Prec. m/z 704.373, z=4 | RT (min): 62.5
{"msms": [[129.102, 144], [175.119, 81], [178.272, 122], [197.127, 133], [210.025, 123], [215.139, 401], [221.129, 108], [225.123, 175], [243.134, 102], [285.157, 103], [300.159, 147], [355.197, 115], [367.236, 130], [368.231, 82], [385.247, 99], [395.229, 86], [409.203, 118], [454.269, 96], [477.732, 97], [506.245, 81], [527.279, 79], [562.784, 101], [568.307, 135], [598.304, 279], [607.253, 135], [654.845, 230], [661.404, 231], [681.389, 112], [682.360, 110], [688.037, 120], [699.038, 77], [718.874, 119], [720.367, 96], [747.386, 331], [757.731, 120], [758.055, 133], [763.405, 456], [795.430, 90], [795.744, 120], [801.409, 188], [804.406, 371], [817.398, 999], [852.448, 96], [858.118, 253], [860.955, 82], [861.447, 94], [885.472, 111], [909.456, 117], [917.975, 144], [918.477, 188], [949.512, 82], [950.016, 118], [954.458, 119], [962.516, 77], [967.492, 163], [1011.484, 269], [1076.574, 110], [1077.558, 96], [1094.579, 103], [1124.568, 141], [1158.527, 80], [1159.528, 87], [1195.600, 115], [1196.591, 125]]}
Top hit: ELGLNPEKVNINGGAIALGHPLGASGC(cam)R (confidence 0.99)
Mods: carbamidomethylation on C27; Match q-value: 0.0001; From protein: Acetyl-Coenzyme A acetyltransferase 3 (Acat3, Q80X81); Location: 334-361; Taxon: Mus musculus; Measured neutral mass: 2813.463 Da; Order taken from the database: E1-L2, P6-E7, K8-V9, G14-A15, G23-C27
Annotated peaks:
mz,ion
175.119,y1
215.139,a2
225.123,b2-H2O
243.134,b2
285.157,internal-GLN
300.159,b3
355.197,internal-PEK
395.229,b4-H2O
409.203,y8++
454.269,internal-PEKV
477.732,y9++
506.245,y10++
527.279,b5
562.784,y11++
568.307,internal-PEKVN
598.304,y12++
607.253,y6
654.845,y13++
681.389,internal-PEKVNI
688.037,y21+++
699.038,b21+++
718.874,y15++
747.386,y16++
763.405,y23+++
801.409,y24+++
804.406,y17++
817.398,y8
858.118,y26+++
860.955,y18++
909.456,y19-NH3++
917.975,y19++
918.477,y19++ M+1
954.458,y9
1011.484,y10
1076.574,b10-H2O
1077.558,b10-NH3
1094.579,b10
1124.568,y11
1195.600,y12

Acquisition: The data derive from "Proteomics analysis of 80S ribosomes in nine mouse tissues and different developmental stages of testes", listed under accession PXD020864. The specimen is from Mus musculus. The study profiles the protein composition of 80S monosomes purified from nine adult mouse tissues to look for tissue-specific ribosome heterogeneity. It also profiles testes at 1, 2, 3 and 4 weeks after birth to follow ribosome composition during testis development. Sample conditions: material: liver; time: adult; extract: 80S ribosome (monosome) proteins. Digestion protease: trypsin. Precursors were fragmented using HCD; instrument: Orbitrap Fusion Lumos.